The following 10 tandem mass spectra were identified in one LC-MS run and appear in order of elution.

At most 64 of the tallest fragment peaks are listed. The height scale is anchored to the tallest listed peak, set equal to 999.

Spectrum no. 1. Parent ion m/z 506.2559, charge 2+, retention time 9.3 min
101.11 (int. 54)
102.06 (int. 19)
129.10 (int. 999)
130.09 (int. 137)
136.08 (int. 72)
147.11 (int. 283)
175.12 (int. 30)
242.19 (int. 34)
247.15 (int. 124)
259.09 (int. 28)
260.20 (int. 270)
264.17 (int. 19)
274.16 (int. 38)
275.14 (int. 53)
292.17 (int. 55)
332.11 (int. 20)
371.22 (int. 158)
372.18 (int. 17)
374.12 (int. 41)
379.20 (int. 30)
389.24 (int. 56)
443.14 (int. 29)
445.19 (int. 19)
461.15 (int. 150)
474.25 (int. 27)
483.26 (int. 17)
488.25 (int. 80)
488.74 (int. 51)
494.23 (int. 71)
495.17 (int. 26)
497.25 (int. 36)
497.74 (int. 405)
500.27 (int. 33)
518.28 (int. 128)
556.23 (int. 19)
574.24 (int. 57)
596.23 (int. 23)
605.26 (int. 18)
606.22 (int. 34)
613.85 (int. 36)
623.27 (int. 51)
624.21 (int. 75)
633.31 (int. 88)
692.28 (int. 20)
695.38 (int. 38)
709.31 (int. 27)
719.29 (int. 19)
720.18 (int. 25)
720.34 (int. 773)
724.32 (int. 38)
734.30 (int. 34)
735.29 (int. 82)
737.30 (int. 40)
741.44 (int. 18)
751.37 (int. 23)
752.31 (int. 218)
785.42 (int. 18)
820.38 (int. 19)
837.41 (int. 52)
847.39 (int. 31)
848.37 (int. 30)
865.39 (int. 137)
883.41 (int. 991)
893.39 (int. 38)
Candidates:
#1 KYSDEELK	very high
Peak annotations: {"a(1)": 101.11, "Imm-E": 102.06, "y(1)-H2O": 129.10, "y(1)-NH3": 130.09, "Imm-Y": 136.08, "y(1)": 147.11, "y(2)-H2O": 242.19, "internal-EE": 259.09, "y(2)": 260.20, "a(2)": 264.17, "b(2)-H2O": 274.16, "b(2)-NH3": 275.14, "b(2)": 292.17, "internal-SDE": 332.11, "internal-EEL": 372.18, "internal-DEE": 374.12, "b(3)": 379.20, "y(3)": 389.24, "internal-SDEE": 461.15, "b(4)": 494.23, "precursor-H2O^2": 497.25, "precursor-NH3^2": 497.74, "y(4)-H2O": 500.27, "y(4)": 518.28, "b(5)-H2O": 605.26, "b(5)": 623.27, "y(5)": 633.31, "y(6)": 720.34, "a(6)": 724.32, "b(6)-H2O": 734.30, "b(6)-NH3": 735.29, "b(6)": 752.31, "b(7)-H2O": 847.39, "b(7)-NH3": 848.37, "b(7)": 865.39, "y(7)": 883.41}

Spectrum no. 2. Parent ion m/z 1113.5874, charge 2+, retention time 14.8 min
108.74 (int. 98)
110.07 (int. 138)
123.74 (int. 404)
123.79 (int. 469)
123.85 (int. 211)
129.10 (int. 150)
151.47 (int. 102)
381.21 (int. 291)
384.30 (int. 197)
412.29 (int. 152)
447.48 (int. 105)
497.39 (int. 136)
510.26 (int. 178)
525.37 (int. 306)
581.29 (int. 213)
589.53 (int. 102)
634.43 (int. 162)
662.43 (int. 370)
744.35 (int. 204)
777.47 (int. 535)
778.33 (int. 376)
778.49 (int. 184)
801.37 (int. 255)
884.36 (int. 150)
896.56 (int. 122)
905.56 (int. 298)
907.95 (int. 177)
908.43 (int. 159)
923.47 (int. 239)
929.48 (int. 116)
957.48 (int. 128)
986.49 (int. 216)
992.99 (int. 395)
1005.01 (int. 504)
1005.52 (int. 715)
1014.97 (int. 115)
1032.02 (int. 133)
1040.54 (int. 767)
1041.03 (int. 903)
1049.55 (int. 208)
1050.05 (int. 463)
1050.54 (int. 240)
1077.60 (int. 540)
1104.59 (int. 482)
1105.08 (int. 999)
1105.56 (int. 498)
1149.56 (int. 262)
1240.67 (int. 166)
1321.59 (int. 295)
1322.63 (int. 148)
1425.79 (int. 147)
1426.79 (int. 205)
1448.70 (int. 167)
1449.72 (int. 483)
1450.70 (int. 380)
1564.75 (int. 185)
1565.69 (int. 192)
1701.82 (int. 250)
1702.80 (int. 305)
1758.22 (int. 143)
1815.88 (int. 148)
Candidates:
#1 KIAVLHDKGDYGKGYAEYAK	very high
Peak annotations: {"Imm-H": 110.07, "y(1)-H2O": 129.10, "y(3)": 381.21, "a(4)": 384.30, "b(4)": 412.29, "y(4)": 510.26, "b(5)": 525.37, "y(5)": 581.29, "b(6)": 662.43, "y(6)": 744.35, "b(7)": 777.47, "y(7)": 801.37, "b(8)": 905.56, "y(16)^2": 907.95, "b(17)^2": 923.47, "y(8)": 929.48, "y(17)^2": 957.48, "y(9)": 986.49, "y(18)^2": 992.99, "b(18)^2": 1005.01, "b(18)^2 M+1": 1005.52, "b(19)-NH3^2": 1032.02, "b(19)^2": 1040.54, "y(19)-NH3^2": 1041.03, "y(19)^2": 1049.55, "y(19)^2 M+1": 1050.05, "b(10)": 1077.60, "precursor-H2O^2": 1104.59, "precursor-NH3^2": 1105.08, "y(10)": 1149.56, "b(11)": 1240.67, "y(12)": 1321.59, "b(13)": 1425.79, "b(13) M+1": 1426.79, "y(13)": 1449.72, "y(14)": 1564.75, "y(15)": 1701.82}

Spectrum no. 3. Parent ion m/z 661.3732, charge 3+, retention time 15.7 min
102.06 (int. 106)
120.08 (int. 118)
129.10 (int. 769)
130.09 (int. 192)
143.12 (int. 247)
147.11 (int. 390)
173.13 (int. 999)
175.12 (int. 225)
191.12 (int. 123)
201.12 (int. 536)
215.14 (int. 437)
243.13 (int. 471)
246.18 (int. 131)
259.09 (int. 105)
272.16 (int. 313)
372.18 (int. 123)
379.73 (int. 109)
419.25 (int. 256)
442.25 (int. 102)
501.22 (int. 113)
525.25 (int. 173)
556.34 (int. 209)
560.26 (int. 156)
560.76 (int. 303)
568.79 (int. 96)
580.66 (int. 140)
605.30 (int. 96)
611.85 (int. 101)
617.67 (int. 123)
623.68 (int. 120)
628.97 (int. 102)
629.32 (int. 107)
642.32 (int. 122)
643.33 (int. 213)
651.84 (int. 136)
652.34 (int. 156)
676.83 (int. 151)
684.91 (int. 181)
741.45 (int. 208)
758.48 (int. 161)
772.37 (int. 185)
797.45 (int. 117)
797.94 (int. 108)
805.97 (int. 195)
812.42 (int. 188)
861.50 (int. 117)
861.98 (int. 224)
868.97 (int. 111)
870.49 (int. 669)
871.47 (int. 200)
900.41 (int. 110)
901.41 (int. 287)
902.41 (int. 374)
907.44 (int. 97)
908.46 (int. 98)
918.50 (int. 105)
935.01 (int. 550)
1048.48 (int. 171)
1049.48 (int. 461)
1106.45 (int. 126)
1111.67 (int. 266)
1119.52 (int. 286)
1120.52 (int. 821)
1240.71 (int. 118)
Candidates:
#1 IEEELKEPQKHYVLVK	very high
Peak annotations: {"Imm-E": 102.06, "y(1)-H2O": 129.10, "y(1)-NH3": 130.09, "y(1)": 147.11, "a(2)": 215.14, "b(2)": 243.13, "y(2)": 246.18, "b(3)": 372.18, "y(6)^2": 379.73, "b(4)": 501.22, "y(9)^2": 556.34, "y(14)^3": 580.66, "y(10)-H2O^2": 611.85, "y(15)^3": 623.68, "y(11)^2": 684.91, "y(12)^2": 741.45, "y(13)-NH3^2": 797.45, "y(13)^2": 805.97, "b(13)^2": 812.42, "y(14)-H2O^2": 861.50, "y(14)-NH3^2": 861.98, "b(14)^2": 868.97, "y(14)^2": 870.49, "b(15)^2": 918.50, "y(15)^2": 935.01, "y(9)": 1111.67, "y(10)": 1240.71}

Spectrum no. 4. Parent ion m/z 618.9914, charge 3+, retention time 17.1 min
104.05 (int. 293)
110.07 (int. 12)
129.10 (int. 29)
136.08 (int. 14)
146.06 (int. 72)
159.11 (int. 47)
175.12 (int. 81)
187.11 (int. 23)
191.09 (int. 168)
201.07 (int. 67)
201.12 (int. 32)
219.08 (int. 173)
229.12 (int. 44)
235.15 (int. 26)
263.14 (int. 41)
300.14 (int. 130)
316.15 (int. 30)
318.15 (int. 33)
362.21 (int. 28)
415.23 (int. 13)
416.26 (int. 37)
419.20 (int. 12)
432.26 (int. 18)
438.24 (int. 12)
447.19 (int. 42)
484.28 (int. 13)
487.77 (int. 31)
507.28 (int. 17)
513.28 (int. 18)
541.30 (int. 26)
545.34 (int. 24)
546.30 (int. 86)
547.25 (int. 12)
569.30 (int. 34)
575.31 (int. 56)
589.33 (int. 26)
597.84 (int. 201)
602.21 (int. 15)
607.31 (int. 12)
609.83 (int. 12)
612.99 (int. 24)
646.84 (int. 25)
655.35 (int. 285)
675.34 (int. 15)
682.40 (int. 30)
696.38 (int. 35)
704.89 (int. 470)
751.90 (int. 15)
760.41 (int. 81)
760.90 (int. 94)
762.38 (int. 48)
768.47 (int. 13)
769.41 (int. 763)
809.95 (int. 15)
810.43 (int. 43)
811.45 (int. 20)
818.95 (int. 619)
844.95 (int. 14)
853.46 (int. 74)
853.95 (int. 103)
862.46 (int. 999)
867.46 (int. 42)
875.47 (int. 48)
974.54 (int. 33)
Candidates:
#1 MSVEVDLNREHLKER	very high
Peak annotations: {"Imm-M": 104.05, "Imm-H": 110.07, "internal-SV-CO": 159.11, "y(1)": 175.12, "internal-SV": 187.11, "a(2)": 191.09, "b(2)-H2O": 201.07, "internal-VE-CO": 201.12, "b(2)": 219.08, "internal-VE": 229.12, "b(3)-H2O": 300.14, "internal-SVE": 316.15, "b(3)": 318.15, "y(3)-NH3": 415.23, "a(4)": 419.20, "y(3)": 432.26, "b(4)": 447.19, "y(7)^2": 484.28, "y(12)^3": 513.28, "y(8)^2": 541.30, "y(4)": 545.34, "y(13)^3": 546.30, "y(14)^3": 575.31, "y(9)-NH3^2": 589.33, "y(9)^2": 597.84, "precursor-H2O^3": 612.99, "y(10)-NH3^2": 646.84, "y(10)^2": 655.35, "y(5)": 682.40, "y(11)-NH3^2": 696.38, "y(11)^2": 704.89, "y(12)-H2O^2": 760.41, "y(12)-NH3^2": 760.90, "y(12)^2": 769.41, "y(13)-NH3^2": 810.43, "y(6)": 811.45, "y(13)^2": 818.95, "y(14)-H2O^2": 853.46, "y(14)-NH3^2": 853.95, "y(14)^2": 862.46}

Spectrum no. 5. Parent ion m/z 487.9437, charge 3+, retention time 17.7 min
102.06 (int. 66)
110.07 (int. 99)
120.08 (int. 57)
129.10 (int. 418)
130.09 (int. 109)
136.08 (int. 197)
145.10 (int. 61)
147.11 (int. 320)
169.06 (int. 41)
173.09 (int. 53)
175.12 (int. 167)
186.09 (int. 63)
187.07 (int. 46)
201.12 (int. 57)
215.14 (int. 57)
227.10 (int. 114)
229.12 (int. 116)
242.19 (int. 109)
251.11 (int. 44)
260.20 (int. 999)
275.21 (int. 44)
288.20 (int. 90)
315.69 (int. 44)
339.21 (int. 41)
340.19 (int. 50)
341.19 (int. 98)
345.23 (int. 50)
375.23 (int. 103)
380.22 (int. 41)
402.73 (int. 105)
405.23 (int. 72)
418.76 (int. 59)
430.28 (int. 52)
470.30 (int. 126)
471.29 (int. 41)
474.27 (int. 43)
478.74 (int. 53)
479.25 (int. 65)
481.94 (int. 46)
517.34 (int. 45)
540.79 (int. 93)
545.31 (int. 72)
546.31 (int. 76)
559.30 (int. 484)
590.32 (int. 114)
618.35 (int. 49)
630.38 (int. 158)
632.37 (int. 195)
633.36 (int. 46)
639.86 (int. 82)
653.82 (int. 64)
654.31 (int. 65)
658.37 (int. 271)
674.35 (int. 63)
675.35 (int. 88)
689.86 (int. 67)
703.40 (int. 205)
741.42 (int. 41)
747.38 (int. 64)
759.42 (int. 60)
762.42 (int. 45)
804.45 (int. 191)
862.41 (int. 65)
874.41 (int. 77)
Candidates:
#1 TRFPGVTADELKK	very high
Peak annotations: {"Imm-E": 102.06, "Imm-F": 120.08, "y(1)-H2O": 129.10, "y(1)-NH3": 130.09, "y(1)": 147.11, "y(2)": 275.21, "b(7)^2": 380.22, "y(7)^2": 402.73, "b(3)": 405.23, "precursor-H2O^3": 481.94, "y(4)": 517.34, "b(5)": 559.30, "a(6)": 630.38, "y(5)": 632.37, "b(6)": 658.37, "y(6)": 703.40, "b(7)-H2O": 741.42, "b(7)": 759.42, "y(7)": 804.45}

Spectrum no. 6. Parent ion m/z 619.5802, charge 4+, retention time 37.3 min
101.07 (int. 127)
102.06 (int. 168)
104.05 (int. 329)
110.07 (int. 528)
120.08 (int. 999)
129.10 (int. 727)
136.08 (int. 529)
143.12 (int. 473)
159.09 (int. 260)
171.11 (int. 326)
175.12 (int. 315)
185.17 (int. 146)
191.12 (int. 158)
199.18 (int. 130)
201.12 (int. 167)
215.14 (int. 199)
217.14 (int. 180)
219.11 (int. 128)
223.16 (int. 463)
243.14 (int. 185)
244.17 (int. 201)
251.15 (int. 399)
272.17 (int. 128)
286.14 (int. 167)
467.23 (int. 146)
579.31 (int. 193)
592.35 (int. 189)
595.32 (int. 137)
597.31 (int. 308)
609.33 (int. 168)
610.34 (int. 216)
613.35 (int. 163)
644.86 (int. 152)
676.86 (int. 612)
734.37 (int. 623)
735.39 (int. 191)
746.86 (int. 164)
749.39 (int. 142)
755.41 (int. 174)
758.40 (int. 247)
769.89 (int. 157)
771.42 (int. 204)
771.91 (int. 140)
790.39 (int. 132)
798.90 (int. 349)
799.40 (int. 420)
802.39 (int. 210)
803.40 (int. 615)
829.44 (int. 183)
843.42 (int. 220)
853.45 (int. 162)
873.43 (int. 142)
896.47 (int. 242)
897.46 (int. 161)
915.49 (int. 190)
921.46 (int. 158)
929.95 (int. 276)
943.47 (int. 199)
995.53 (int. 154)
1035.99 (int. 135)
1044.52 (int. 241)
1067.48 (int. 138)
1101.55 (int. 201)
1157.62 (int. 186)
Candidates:
#1 MIKLETSMGDIVIELDDEKAPK	high
Peak annotations: {"Imm-E": 102.06, "Imm-M": 104.05, "y(1)-H2O": 129.10, "a(2)": 217.14, "y(2)": 244.17, "internal-GDI": 286.14, "y(10)^2": 579.31, "y(13)-NH3^2": 734.37, "y(14)^2": 771.42, "b(14)-H2O^2": 771.91, "y(7)": 802.39, "y(8)-H2O": 897.46, "y(8)": 915.49, "b(17)-H2O^2": 943.47, "y(9)": 1044.52, "y(10)": 1157.62}

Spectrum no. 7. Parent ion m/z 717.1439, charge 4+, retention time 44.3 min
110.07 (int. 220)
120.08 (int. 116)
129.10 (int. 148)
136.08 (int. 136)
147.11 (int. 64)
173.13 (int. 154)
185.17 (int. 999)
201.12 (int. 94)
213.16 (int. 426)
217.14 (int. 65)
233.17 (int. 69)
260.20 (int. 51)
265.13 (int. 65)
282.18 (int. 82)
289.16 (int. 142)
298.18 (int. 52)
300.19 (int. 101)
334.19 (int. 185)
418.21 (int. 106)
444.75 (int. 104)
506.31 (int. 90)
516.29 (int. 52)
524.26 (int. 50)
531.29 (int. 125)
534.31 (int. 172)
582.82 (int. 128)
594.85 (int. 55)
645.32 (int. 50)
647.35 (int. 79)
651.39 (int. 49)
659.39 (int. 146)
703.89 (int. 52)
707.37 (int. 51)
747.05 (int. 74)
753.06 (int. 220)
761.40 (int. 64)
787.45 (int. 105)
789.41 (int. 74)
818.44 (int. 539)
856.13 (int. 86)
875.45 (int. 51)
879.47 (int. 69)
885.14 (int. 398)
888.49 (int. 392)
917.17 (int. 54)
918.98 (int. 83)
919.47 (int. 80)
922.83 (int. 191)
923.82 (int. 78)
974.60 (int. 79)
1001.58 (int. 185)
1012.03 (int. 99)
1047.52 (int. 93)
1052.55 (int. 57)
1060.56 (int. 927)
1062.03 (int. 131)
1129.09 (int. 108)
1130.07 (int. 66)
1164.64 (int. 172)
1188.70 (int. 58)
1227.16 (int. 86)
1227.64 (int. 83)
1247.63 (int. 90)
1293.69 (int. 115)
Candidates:
#1 VLSLPVHPSVSLDDIEYITQKIENR	very high
Peak annotations: {"Imm-H": 110.07, "Imm-Y": 136.08, "internal-LS-CO": 173.13, "a(2)": 185.17, "internal-LS": 201.12, "b(2)": 213.16, "b(3)-H2O": 282.18, "y(2)": 289.16, "internal-SLP": 298.18, "b(3)": 300.19, "internal-PVH": 334.19, "y(3)": 418.21, "y(7)^2": 444.75, "b(10)-H2O^2": 506.31, "y(4)": 531.29, "y(9)^2": 582.82, "y(10)^2": 647.35, "y(5)": 659.39, "y(11)^2": 703.89, "y(18)^3": 707.37, "y(19)^3": 753.06, "y(12)^2": 761.40, "y(6)": 787.45, "y(21)^3": 818.44, "y(22)^3": 856.13, "y(14)^2": 875.45, "y(23)^3": 885.14, "y(7)": 888.49, "y(15)^2": 918.98, "y(24)^3": 922.83, "y(8)": 1001.58, "y(17)^2": 1012.03, "y(18)^2": 1060.56, "y(19)^2": 1129.09, "y(9)": 1164.64, "y(21)^2": 1227.16, "y(10)": 1293.69}

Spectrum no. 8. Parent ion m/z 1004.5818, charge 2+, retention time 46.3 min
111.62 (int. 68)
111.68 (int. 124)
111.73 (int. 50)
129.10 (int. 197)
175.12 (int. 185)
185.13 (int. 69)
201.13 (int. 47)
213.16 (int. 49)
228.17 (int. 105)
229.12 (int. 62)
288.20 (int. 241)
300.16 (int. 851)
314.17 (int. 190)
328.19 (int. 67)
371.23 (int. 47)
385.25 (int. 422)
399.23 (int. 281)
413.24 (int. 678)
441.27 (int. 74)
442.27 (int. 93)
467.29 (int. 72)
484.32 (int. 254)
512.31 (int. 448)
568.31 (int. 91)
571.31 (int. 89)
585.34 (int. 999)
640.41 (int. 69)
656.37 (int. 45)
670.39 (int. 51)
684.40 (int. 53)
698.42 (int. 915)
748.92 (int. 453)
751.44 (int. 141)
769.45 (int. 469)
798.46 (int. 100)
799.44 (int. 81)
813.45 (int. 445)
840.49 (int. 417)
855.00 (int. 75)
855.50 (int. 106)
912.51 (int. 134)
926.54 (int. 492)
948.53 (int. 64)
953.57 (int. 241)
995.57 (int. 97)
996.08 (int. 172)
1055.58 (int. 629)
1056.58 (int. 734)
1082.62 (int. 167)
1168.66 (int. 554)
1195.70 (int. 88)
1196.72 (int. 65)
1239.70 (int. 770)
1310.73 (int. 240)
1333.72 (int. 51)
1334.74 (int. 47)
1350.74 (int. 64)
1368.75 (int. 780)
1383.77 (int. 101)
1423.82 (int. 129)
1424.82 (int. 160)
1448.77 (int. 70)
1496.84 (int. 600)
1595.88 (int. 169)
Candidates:
#1 LADLVKEALELDIPAELR	very high
Peak annotations: {"y(1)": 175.12, "b(2)": 185.13, "internal-DL-CO": 201.13, "internal-LV": 213.16, "internal-VK": 228.17, "internal-DL": 229.12, "y(2)": 288.20, "b(3)": 300.16, "internal-EAL": 314.17, "internal-DLV": 328.19, "a(4)": 385.25, "internal-ADLV": 399.23, "b(4)": 413.24, "internal-KEAL": 442.27, "a(5)": 484.32, "b(5)": 512.31, "y(5)-NH3": 568.31, "y(5)": 585.34, "b(6)": 640.41, "y(6)": 698.42, "y(13)^2": 748.92, "b(7)-H2O": 751.44, "b(7)": 769.45, "y(14)^2": 798.46, "y(7)": 813.45, "b(8)": 840.49, "y(15)^2": 855.00, "y(15)^2 M+1": 855.50, "y(16)^2": 912.51, "y(8)": 926.54, "b(9)": 953.57, "precursor-H2O^2": 995.57, "precursor-H2O^2 M+1": 996.08, "y(9)": 1055.58, "y(9) M+1": 1056.58, "b(10)": 1082.62, "y(10)": 1168.66, "b(11)": 1195.70, "y(11)": 1239.70, "b(12)": 1310.73, "y(12)-H2O": 1350.74, "y(12)": 1368.75, "b(13)": 1423.82, "b(13) M+1": 1424.82, "y(13)": 1496.84}

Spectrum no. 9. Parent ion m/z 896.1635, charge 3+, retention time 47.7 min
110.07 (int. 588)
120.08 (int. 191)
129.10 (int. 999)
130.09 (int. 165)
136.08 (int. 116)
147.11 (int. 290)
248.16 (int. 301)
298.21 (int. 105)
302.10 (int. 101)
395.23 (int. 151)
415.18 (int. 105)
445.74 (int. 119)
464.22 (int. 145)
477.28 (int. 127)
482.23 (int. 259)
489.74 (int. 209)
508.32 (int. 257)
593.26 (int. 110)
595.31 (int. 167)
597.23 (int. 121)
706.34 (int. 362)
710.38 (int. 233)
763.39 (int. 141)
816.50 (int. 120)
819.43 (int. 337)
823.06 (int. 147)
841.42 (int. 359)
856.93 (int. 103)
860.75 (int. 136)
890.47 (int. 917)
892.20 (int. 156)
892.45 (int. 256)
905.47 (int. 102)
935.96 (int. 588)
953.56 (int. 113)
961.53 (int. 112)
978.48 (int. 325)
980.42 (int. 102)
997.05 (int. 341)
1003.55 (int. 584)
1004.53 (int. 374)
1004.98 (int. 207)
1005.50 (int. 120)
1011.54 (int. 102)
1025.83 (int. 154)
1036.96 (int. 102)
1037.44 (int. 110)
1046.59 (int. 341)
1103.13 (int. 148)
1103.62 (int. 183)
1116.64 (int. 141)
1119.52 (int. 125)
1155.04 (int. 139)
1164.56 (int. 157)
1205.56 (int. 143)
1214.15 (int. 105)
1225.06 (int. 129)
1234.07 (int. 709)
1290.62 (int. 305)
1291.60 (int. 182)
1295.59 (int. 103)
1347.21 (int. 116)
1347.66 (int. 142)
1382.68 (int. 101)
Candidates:
#1 (-17.03)-QIEQLVALQRVDDEIHAIRSELK	high
Peak annotations: {"Imm-H": 110.07, "y(1)-H2O": 129.10, "y(1)-NH3": 130.09, "y(1)": 147.11, "b(4)-H2O": 464.22, "y(8)^2": 477.28, "b(4)": 482.23, "b(5)": 595.31, "y(7)": 816.50, "y(8)": 953.56, "y(16)^2": 961.53, "y(17)^2": 997.05, "y(18)^2": 1046.59, "y(19)^2": 1103.13, "b(21)^2": 1214.15}
Likely also present: KYGDEILALLGTADDHPVLHEMWHMSDLFTK [z=4] - y(2) 248.16, y(3) 395.23, y(4) 508.32, b(5) 593.26, b(6) 706.34, y(6) 710.38, b(7) 819.43, y(7) 841.42, b(8) 890.47, y(8) 978.48, b(9) 1003.55, b(10) 1116.64, y(9) 1164.56, y(10) 1295.59

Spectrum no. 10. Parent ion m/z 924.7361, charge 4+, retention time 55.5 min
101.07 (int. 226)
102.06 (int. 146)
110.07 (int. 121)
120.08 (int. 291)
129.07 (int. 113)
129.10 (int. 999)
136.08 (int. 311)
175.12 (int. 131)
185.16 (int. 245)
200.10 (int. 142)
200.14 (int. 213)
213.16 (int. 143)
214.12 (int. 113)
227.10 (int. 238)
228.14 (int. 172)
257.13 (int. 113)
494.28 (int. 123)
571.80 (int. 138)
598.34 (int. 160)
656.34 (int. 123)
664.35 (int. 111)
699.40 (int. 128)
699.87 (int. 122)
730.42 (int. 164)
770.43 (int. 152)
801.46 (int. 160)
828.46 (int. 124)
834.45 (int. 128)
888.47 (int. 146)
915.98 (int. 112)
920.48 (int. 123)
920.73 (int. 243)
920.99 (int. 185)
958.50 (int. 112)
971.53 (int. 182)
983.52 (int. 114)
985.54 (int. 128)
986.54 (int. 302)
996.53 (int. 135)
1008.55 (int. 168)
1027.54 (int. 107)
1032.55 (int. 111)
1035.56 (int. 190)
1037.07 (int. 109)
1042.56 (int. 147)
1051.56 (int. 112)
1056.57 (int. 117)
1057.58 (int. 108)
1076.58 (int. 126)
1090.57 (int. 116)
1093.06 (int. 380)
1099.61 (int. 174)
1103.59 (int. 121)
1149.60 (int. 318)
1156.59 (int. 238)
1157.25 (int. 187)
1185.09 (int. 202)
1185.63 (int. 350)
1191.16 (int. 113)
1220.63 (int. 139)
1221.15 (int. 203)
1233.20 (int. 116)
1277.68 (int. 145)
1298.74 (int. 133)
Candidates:
#1 RVWGVTAKDENAAIDEAIARTEFFFESLGVPTR	high
Peak annotations: {"Imm-E": 102.06, "Imm-F": 120.08, "y(1)": 175.12, "y(4)-NH3^2": 228.14, "internal-NAA": 257.13, "y(9)-H2O^2": 494.28, "b(10)^2": 571.80, "b(5)": 598.34, "b(12)^2": 664.35, "b(6)": 699.40, "b(13)^2": 699.87, "b(7)": 770.43, "y(14)-H2O^2": 834.45, "precursor-NH3^4": 920.48, "precursor-NH3^4 M+1": 920.73, "precursor-NH3^4 M+2": 920.99, "b(9)-NH3": 996.53, "y(18)^2": 1035.56, "y(19)^2": 1093.06, "y(20)^2": 1149.60, "y(22)^2": 1220.63, "y(23)^2": 1277.68}

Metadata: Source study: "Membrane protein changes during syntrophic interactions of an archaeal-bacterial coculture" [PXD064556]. The study's record names Nitratidesulfovibrio vulgaris str. Hildenborough and Methanococcus maripaludis S2. The proteins underwent trypsin digestion. Instrument = Orbitrap Exploris 480; fragmentation = HCD.